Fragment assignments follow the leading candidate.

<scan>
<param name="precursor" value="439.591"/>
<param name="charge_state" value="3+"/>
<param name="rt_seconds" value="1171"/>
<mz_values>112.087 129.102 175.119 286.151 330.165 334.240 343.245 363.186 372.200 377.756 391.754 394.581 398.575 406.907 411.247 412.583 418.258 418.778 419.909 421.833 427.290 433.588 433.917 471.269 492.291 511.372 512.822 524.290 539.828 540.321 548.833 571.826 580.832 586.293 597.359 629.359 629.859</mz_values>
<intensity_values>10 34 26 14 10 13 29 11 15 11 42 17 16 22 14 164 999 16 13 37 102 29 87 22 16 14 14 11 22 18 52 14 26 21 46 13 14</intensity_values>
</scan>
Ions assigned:
- y1, 175.12
- y8++, 524.29
- y9++, 580.83
- b4, 511.37
- b5++, 334.24
- b6++, 391.75
- b9++, 571.83
- y3-CH4SO, 372.20
- y4-CH4SO, 471.27
- y5-CH4SO, 586.29
- y8-CH4SO++, 492.29
- y9-CH4SO++, 548.83
- prec-CH4SO+++, 418.26
- prec-H2O+++, 433.59
- prec-NH3+++, 433.92
- imm R-NH3, 112.09
Candidate: RLLKRDVM(ox)NR, fairly confident
Calculated monoisotopic mass: 1315.7507 Da
Backbone bonds with an ion: 6 of 9
Taxon: Homo sapiens
Precursor neutral mass: 1315.751 Da
Residues whose order the peaks leave open: L3-K4, V7-N9

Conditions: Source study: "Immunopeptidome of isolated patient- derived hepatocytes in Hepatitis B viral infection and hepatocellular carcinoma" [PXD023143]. The specimen is from Homo sapiens. Sample details: extract: HLA-I bound peptides (immunoprecipitation). Protease treatment was omitted before the peptides were measured. The spectra come from Orbitrap Fusion Lumos, and fragmentation was by HCD.